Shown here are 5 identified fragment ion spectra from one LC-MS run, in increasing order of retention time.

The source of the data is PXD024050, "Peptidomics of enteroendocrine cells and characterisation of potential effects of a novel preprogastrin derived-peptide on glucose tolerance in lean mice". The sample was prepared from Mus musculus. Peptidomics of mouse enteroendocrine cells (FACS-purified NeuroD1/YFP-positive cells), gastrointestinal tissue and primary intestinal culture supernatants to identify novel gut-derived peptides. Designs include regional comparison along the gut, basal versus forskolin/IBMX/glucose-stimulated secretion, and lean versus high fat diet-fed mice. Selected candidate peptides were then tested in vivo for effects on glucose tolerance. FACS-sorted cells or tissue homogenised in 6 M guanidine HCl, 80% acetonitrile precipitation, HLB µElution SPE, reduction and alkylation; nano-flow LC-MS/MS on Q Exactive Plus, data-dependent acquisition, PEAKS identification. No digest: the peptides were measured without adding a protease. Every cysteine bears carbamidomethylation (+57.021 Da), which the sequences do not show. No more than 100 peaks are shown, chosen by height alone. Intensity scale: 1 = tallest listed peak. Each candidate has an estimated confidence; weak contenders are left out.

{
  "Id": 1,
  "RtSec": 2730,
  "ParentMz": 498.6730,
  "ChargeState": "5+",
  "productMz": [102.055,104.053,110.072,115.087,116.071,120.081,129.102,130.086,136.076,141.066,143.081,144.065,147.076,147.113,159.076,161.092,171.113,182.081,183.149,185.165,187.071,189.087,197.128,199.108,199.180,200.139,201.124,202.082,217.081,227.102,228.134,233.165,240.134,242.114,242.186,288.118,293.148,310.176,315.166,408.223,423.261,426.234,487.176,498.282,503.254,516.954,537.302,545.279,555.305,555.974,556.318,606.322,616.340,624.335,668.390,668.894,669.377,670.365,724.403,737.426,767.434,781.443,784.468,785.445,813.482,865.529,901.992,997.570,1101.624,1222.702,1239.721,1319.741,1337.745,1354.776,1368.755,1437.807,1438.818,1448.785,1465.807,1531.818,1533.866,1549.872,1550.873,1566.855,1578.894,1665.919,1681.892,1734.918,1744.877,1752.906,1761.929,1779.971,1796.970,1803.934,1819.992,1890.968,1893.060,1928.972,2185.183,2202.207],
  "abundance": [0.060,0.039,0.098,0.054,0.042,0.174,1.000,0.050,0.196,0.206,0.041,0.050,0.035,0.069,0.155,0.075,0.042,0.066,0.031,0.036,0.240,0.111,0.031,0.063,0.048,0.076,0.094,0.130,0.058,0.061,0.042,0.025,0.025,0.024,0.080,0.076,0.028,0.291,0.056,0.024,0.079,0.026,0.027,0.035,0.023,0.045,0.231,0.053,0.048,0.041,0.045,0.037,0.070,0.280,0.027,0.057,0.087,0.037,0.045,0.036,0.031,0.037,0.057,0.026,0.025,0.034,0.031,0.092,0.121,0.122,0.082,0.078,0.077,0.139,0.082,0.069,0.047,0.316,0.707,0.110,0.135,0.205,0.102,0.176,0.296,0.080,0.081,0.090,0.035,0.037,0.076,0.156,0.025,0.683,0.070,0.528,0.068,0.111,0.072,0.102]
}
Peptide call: ADTPELQRIKKTQDQISNIKY (0.99)
PTMs: none
Formula: C108H181N31O36
Calculated mass: 2488.3286 Da
Error: +0.0 ppm
Cleavages seen: 10 of 20
Organism: Mus musculus
Ions assigned: 102.055 -> immonium E, 136.076 -> immonium Y, 147.076 -> y2-NH3++, 159.076 -> a2+, 182.081 -> y1+, 187.071 -> b2+, 288.118 -> b3+, 293.148 -> y2-NH3+, 310.176 -> y2+, 315.166 -> internal-ISN, 423.261 -> y3+, 537.302 -> y4+, 606.322 -> y5-H2O+, 624.335 -> y5+, 724.403 -> y12-H2O++, 737.426 -> y6+, 781.443 -> y13-NH3++, 1101.624 -> y18++, 1448.785 -> y12-NH3+, 1465.807 -> y12+, 1578.894 -> y13+, 1734.918 -> b15-H2O+, 1752.906 -> b15+, 2185.183 -> y18-NH3+, 2202.207 -> y18+

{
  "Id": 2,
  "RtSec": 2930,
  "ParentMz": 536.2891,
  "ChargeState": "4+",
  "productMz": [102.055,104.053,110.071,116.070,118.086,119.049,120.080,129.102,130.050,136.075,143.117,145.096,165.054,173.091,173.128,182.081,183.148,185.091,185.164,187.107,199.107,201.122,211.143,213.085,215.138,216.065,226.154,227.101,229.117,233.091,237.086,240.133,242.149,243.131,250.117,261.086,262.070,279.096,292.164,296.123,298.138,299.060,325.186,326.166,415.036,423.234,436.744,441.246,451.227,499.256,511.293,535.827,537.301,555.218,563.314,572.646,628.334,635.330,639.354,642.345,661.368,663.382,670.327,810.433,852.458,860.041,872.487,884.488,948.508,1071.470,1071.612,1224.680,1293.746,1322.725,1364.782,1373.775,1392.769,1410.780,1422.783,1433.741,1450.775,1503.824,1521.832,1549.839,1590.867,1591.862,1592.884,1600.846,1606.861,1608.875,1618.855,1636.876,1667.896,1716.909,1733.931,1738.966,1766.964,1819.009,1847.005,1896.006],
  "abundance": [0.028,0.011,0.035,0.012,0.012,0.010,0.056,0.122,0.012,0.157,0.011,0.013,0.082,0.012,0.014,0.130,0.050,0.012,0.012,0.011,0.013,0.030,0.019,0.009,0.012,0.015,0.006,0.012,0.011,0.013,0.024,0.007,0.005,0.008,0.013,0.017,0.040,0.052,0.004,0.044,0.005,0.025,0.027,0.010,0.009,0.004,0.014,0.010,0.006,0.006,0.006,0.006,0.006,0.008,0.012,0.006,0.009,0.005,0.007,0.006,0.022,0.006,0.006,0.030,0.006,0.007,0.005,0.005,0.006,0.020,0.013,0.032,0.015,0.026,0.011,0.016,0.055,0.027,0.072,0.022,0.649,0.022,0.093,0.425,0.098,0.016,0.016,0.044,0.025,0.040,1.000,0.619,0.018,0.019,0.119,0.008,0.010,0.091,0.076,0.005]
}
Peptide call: PEKRPFERLPAEVSPINY (0.90)
PTMs: none
Formula: C98H152N26O28
Calculated mass: 2141.1269 Da
Error: +0.2 ppm
Cleavages seen: 9 of 17
Organism: Mus musculus
Ions assigned: 102.055 -> immonium E, 120.080 -> immonium F, 136.075 -> immonium Y, 182.081 -> y1+, 183.148 -> internal-LP-CO, 185.091 -> internal-SP, 187.107 -> internal-VS, 199.107 -> a2+, 201.122 -> internal-EV-CO, 211.143 -> internal-LP, 227.101 -> b2+, 229.117 -> internal-EV, 279.096 -> y2-NH3+, 296.123 -> y2+, 298.138 -> internal-PAE, 325.186 -> internal-PIN, 441.246 -> b11+++, 511.293 -> b4+, 639.354 -> y16+++, 661.368 -> b11++, 810.433 -> b14-NH3++, 1422.783 -> a12+, 1433.741 -> b12-NH3+, 1450.775 -> b12+, 1549.839 -> b13+, 1608.875 -> a14+, 1618.855 -> b14-H2O+, 1636.876 -> b14+, 1716.909 -> b15-NH3+, 1733.931 -> b15+, 1819.009 -> a16+, 1847.005 -> b16+

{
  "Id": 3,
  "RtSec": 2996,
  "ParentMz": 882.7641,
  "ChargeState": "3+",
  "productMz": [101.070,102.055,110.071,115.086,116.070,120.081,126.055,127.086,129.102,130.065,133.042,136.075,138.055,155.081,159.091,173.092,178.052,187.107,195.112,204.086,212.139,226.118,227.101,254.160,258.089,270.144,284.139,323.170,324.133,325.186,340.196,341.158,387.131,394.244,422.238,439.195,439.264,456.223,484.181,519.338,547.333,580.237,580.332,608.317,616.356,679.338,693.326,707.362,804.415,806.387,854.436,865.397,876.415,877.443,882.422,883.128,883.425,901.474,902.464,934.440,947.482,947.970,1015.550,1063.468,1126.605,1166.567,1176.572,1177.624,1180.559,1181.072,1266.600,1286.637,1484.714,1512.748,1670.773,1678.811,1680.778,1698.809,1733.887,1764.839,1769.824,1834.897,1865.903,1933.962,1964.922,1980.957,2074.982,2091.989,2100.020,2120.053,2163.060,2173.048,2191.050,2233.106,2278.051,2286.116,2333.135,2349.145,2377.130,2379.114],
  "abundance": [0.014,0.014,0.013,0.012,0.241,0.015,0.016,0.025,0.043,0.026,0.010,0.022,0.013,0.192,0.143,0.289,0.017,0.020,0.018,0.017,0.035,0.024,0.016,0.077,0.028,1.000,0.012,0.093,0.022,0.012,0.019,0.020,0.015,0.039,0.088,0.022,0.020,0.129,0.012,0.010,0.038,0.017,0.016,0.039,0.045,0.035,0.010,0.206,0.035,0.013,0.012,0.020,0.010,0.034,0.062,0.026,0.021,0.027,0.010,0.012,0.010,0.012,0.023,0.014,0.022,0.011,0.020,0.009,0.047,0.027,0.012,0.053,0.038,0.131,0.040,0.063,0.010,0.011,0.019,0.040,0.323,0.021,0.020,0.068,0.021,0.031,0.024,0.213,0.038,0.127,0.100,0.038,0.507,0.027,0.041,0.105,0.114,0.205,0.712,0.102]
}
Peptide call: RPPPVCPPPKCPEPCPPQVWPGP (0.99)
PTMs: only the fixed ones
Formula: C120H180N32O30S3
Calculated mass: 2645.2705 Da
Error: -0.0 ppm
Cleavages seen: 14 of 22
Organism: Mus musculus
Ions assigned: 101.070 -> immonium Q, 102.055 -> immonium E, 116.070 -> y1+, 133.042 -> immonium C(cam), 155.081 -> y2-H2O+, 159.091 -> immonium W, 173.092 -> y2+, 195.112 -> internal-PP, 226.118 -> internal-PQ, 227.101 -> internal-PE, 254.160 -> b2+, 258.089 -> internal-CP, 270.144 -> y3+, 284.139 -> internal-WP, 323.170 -> internal-PPQ, 325.186 -> internal-PQV, 341.158 -> internal-WPG, 387.131 -> internal-CPE, 422.238 -> internal-PPQV, 456.223 -> y4+, 484.181 -> internal-CPEP, 519.338 -> a5+, 547.333 -> b5+, 608.317 -> internal-PPQVW, 707.362 -> b6+, 804.415 -> b7+, 876.415 -> b15-H2O++, 901.474 -> b8+, 1126.605 -> b10+, 1180.559 -> b20-NH3++, 1286.637 -> b11+, 1512.748 -> b13+, 1769.824 -> b15+, 2091.989 -> b18+, 2163.060 -> a19+, 2173.048 -> b19-H2O+, 2191.050 -> b19+, 2278.051 -> y20-H2O+, 2349.145 -> a20+, 2377.130 -> b20+

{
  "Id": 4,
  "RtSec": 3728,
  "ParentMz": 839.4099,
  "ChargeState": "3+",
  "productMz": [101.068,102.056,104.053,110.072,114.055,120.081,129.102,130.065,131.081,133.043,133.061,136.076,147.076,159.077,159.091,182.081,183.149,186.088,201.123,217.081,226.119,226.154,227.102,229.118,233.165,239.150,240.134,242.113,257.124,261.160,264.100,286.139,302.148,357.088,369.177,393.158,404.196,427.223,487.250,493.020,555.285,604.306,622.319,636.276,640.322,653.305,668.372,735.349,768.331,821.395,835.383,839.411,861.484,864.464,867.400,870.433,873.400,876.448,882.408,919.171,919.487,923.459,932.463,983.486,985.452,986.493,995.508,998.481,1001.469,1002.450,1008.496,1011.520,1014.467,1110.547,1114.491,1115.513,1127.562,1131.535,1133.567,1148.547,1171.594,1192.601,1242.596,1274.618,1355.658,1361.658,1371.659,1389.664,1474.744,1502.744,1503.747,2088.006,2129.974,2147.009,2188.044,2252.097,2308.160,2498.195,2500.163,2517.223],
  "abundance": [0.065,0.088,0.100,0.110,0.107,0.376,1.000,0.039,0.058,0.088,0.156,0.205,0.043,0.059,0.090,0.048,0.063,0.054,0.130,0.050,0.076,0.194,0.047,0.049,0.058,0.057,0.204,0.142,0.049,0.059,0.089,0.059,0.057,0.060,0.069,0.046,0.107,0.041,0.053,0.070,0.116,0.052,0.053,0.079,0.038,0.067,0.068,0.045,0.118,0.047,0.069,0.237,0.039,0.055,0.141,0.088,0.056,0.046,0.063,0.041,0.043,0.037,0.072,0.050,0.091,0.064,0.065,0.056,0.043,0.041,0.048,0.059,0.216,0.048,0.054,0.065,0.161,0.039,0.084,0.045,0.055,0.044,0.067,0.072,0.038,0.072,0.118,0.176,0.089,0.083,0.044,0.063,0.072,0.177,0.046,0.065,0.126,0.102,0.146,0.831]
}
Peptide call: [+42.0106]-AQKGQLSDDEKFLFVDKNFMN (0.99)
PTMs: acetylation on the N-terminus
Formula: C112H170N28O36S
Calculated mass: 2515.2053 Da
Error: +1.0 ppm
Cleavages seen: 17 of 20
Organism: Mus musculus
Ions assigned: 102.056 -> immonium E, 104.053 -> immonium M, 114.055 -> b1+, 120.081 -> immonium F, 133.061 -> y1+, 242.113 -> b2+, 264.100 -> y2+, 393.158 -> y3-H2O+, 427.223 -> b4+, 555.285 -> b5+, 636.276 -> y5-NH3+, 653.305 -> y5+, 668.372 -> b6+, 768.331 -> y6+, 839.411 -> parent+++, 867.400 -> y7+, 870.433 -> b8+, 923.459 -> b16-H2O++, 932.463 -> b16++, 985.452 -> b9+, 1014.467 -> y8+, 1114.491 -> b10+, 1127.562 -> y9+, 1242.596 -> b11+, 1274.618 -> y10+, 1361.658 -> a12+, 1371.659 -> b12-H2O+, 1389.664 -> b12+, 1474.744 -> a13+, 1502.744 -> b13+, 1503.747 -> b13+ isotope, 2129.974 -> y18-NH3+, 2147.009 -> y18+

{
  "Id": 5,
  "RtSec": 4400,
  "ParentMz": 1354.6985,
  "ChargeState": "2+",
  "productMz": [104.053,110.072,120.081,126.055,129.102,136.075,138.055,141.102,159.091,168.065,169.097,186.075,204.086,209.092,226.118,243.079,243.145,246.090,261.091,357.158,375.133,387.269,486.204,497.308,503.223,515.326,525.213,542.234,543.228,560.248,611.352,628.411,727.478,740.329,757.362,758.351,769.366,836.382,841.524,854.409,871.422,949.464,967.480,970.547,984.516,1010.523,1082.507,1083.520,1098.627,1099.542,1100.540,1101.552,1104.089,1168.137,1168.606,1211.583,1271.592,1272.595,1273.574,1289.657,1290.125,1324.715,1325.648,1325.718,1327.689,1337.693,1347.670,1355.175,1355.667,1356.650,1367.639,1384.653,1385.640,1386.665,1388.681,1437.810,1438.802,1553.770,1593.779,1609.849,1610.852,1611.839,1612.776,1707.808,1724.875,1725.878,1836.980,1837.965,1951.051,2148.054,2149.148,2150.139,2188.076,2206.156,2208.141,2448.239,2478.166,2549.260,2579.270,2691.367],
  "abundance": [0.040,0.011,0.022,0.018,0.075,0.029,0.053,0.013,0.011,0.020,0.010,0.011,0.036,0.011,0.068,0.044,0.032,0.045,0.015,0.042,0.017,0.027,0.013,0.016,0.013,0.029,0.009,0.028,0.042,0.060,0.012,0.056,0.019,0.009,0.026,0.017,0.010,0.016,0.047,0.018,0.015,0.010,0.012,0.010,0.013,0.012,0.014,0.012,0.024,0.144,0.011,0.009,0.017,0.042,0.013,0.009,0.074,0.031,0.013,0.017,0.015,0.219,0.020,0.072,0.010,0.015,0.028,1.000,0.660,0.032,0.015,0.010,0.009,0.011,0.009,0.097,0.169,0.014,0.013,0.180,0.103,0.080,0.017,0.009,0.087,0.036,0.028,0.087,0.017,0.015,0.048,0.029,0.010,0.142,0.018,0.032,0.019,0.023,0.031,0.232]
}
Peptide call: [+42.0106]-SMNKGPTLLDGDLPEQENVLQRVL (0.99)
PTMs: acetylation on the N-terminus
Formula: C116H194N32O40S
Calculated mass: 2707.3851 Da
Error: -1.0 ppm
Cleavages seen: 17 of 23
Organism: Mus musculus
Ions assigned: 104.053 -> immonium M, 243.079 -> b2-H2O+, 243.145 -> internal-NK, 246.090 -> internal-MN, 261.091 -> b2+, 375.133 -> b3+, 387.269 -> y3+, 486.204 -> b4-NH3+, 503.223 -> b4+, 515.326 -> y4+, 542.234 -> b5-H2O+, 543.228 -> b5-NH3+, 560.248 -> b5+, 628.411 -> y5+, 727.478 -> y6+, 740.329 -> b7-H2O+, 758.351 -> b7+, 841.524 -> y7+, 854.409 -> b8-NH3+, 871.422 -> b8+, 967.480 -> b9-NH3+, 970.547 -> y8+, 984.516 -> b9+, 1082.507 -> b10-NH3+, 1098.627 -> y9+, 1099.542 -> b10+, 1100.540 -> b10+ isotope, 1101.552 -> b10+ 2nd isotope, 1271.592 -> b12+, 1272.595 -> b12+ isotope, 1324.715 -> y11+, 1325.718 -> y11+ isotope, 1367.639 -> b13-NH3+, 1384.653 -> b13+, 1437.810 -> y12+, 1438.802 -> y12+ isotope, 1609.849 -> y14+, 1610.852 -> y14+ isotope, 1724.875 -> y15+, 1725.878 -> y15+ isotope, 1837.965 -> y16+, 1951.051 -> y17+, 2149.148 -> y19+, 2150.139 -> y19+ isotope, 2206.156 -> y20+